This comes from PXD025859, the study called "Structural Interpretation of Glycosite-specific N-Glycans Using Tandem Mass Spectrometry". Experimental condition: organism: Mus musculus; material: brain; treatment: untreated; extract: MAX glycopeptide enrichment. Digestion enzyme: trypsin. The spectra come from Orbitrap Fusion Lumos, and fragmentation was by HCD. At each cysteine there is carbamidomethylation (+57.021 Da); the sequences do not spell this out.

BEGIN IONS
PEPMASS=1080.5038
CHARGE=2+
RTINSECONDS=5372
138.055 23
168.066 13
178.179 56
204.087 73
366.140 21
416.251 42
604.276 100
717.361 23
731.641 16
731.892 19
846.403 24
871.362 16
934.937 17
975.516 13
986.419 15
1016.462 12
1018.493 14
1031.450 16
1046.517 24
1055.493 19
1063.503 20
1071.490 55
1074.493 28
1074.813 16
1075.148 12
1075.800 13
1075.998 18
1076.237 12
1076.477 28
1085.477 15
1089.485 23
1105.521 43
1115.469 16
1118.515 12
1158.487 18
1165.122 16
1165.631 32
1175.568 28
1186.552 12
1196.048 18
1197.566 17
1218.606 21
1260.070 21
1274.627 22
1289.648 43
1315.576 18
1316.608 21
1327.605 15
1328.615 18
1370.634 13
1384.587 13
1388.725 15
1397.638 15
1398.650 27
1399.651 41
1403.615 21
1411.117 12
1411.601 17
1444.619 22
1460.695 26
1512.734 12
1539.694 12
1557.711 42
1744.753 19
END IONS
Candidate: MSSFGDFVALSDICDVPTAK, probability 90%
Modifications: only the fixed ones; Error: +0.7 ppm; Explained intensity: 20%; Cleavages seen: 7 of 19; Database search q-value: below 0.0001; Protein match: Bifunctional purine biosynthesis protein ATIC (Atic, Q9CWJ9); Position in protein: 312-331; Neutral mass: 2158.993 Da; Stretches of unproven order: M1-F7, D12-I13, C14-V16, P17-K20
Peak identities:
| m/z | ion |
|---|---|
| 416.25 | y4+ |
| 871.36 | b8+ |
| 1018.49 | y9+ |
| 1055.49 | b10+ |
| 1071.49 | precursor-H2O++ |
| 1105.52 | y10+ |
| 1218.61 | y11+ |
| 1289.65 | y12+ |
| 1370.63 | b13+ |
| 1388.73 | y13+ |
| 1744.75 | b16+ |
Likely interfering peptide: EYFGGFGEVESIELPMDNK, charge 2, m/z 1081.00; its peaks: y5+ 604.28, y6+ 717.36, y7+ 846.40, y9+ 1046.52, b10+ 1115.47, y10+ 1175.57, y11+ 1274.63, y13+ 1460.70, b14+ 1557.71